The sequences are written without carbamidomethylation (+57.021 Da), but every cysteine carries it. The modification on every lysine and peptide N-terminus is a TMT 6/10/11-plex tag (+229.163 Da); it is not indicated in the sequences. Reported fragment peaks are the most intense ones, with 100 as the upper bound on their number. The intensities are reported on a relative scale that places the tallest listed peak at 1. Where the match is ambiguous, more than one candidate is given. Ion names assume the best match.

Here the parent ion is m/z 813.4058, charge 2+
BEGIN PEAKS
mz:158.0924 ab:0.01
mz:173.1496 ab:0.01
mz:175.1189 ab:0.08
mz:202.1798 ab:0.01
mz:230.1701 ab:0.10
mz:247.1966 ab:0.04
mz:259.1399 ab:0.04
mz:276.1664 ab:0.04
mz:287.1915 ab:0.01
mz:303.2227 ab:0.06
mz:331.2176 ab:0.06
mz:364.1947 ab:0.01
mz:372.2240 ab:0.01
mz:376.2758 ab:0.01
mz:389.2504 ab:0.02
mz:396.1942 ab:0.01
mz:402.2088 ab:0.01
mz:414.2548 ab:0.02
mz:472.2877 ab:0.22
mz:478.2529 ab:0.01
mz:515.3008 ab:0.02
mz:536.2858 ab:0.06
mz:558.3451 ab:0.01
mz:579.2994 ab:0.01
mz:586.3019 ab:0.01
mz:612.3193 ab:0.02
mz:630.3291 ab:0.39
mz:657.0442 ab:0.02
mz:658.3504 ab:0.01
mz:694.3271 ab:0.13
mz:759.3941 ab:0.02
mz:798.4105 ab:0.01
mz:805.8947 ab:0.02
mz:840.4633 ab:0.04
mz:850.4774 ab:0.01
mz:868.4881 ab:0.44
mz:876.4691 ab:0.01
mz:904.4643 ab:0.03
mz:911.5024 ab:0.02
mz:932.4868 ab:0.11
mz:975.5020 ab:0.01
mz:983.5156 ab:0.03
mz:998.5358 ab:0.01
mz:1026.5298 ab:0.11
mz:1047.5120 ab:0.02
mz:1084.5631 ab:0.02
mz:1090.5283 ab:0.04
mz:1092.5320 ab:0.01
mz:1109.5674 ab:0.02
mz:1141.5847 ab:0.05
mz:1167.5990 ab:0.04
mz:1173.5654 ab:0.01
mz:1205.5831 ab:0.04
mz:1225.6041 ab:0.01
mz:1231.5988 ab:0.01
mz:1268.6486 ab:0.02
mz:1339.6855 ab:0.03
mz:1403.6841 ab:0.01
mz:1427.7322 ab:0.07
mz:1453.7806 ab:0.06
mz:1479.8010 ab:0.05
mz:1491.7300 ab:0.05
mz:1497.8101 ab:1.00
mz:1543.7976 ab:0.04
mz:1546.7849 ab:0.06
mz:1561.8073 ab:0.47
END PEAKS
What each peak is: 158.0924 = y1-NH3, 175.1189 = y1, 230.1701 = cleaved tag, 259.1399 = y2-NH3, 276.1664 = y2, 303.2227 = a1, 331.2176 = b1, 372.2240 = y3-NH3, 389.2504 = y3, 414.2548 = b2-CH4SO, 472.2877 = y4-CH4SO, 478.2529 = b2, 515.3008 = b3-CH4SO, 536.2858 = y4, 579.2994 = b3, 630.3291 = b4-CH4SO, 658.3504 = y6-CH4SO, 694.3271 = b4, 840.4633 = b6-CH4SO, 868.4881 = y8-CH4SO, 876.4691 = a6, 904.4643 = b6, 911.5024 = b7-CH4SO, 932.4868 = y8, 975.5020 = b7, 983.5156 = y9-CH4SO, 1026.5298 = b8-CH4SO, 1047.5120 = y9, 1084.5631 = y10-CH4SO, 1090.5283 = b8, 1173.5654 = b9-CH4SO, 1231.5988 = y11-CH4SO
Sequence: TM(+15.99)TDPIADM(+15.99)LTR, near certain
Molecular formula: C64[13C]4H117N16[15N]O24S2
Mass error: -2.0 ppm
Intensity explained: 49%
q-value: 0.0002
From protein: Small ribosomal subunit protein uS8 (rpsH, P66629)
Taxon: Staphylococcus aureus
Stretches of unproven order: P5-I6

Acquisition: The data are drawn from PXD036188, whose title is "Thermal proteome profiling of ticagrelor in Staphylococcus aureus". Sample from Staphylococcus aureus. Sample conditions: tmt mix: ticagrelor doses and temperatures (2D thermal proteome profiling). For digestion, trypsin was used. Analysis was carried out on Q Exactive.